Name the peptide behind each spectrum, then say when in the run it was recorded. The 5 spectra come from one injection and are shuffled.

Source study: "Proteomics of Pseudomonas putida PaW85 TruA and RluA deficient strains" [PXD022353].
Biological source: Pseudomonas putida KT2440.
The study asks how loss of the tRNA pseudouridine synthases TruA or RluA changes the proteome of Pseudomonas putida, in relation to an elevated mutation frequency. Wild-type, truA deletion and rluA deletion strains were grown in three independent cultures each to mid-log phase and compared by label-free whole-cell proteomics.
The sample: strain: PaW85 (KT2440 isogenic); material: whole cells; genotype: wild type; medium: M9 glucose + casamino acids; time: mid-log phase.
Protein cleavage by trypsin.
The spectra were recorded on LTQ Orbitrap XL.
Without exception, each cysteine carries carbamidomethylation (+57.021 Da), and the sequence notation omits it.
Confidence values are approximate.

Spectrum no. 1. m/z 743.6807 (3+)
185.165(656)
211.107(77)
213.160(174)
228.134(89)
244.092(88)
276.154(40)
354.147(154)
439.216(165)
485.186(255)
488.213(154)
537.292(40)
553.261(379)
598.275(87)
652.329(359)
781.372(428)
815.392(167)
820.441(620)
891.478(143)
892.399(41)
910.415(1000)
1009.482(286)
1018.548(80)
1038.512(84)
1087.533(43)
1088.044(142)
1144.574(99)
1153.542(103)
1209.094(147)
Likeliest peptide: VIDGPFADFNGSVEEVNYEK
Confidence in the match: 0.99
Fragment annotation:
y2: 276.15
y3: 439.22
y4: 553.26
y5: 652.33
y6: 781.37
y7: 910.42
y8: 1009.48
y10: 1153.54
b2: 213.16
b8: 815.39
y3-H2O²⁺: 211.11
y7-H2O: 892.40
a2: 185.17
RT (min): 182.5

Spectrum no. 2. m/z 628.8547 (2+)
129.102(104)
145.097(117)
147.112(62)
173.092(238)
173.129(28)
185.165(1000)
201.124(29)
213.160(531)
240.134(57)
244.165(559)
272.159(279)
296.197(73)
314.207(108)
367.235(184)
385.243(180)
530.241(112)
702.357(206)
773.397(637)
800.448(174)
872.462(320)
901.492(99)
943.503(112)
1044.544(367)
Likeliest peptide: LVTAVACAQVPK
Confidence in the match: 0.99
Fragment annotation:
y1: 147.11
y2: 244.17
y6: 702.36
y7: 773.40
y8: 872.46
y9: 943.50
y10: 1044.54
b2: 213.16
b3: 314.21
b4: 385.24
y1-H2O: 129.10
b3-H2O: 296.20
b4-H2O: 367.24
a2: 185.17
int TA-CO: 145.10
int TA: 173.09
int VT-CO: 173.13
int VT: 201.12
int VTA: 272.16
RT (min): 92.3

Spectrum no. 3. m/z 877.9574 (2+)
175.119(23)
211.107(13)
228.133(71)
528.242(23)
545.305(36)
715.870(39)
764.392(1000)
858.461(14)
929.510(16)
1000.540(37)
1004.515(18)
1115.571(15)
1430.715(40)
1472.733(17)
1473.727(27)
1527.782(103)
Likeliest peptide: VQPPFADAAALEAEVAR
Confidence in the match: 0.99
Fragment annotation:
y1: 175.12
y5: 545.31
y8: 858.46
y9: 929.51
y10: 1000.54
y11: 1115.57
y14: 1430.72
y14²⁺: 715.87
y15: 1527.78
y15²⁺: 764.39
b2: 228.13
b2-NH3: 211.11
int PPFAD: 528.24
RT (min): 195.4

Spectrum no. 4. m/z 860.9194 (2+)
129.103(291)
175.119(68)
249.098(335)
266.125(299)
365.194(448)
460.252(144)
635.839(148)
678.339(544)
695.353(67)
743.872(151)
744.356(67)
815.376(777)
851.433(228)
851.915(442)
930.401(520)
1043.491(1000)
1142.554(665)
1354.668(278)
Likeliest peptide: AYSEKVIDHYENPR
Confidence in the match: 0.99
Fragment annotation:
y1: 175.12
y6: 815.38
y7: 930.40
y8: 1043.49
y9: 1142.55
y10²⁺: 635.84
y12²⁺: 743.87
b6: 678.34
precursor-H2O²⁺: 851.92
RT (min): 72.7

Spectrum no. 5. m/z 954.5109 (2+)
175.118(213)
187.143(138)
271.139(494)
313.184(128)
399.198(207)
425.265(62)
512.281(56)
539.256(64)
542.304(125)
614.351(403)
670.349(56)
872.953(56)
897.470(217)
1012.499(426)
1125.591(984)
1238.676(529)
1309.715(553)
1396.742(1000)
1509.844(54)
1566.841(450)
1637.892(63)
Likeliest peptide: AAQAGLSAILDETELHLR
Confidence in the match: 0.99
Fragment annotation:
y1: 175.12
y3: 425.27
y7: 897.47
y8: 1012.50
y9: 1125.59
y10: 1238.68
y11: 1309.72
y12: 1396.74
y13: 1509.84
y14: 1566.84
y15: 1637.89
b3: 271.14
b5: 399.20
b6: 512.28
b8: 670.35
RT (min): 204.0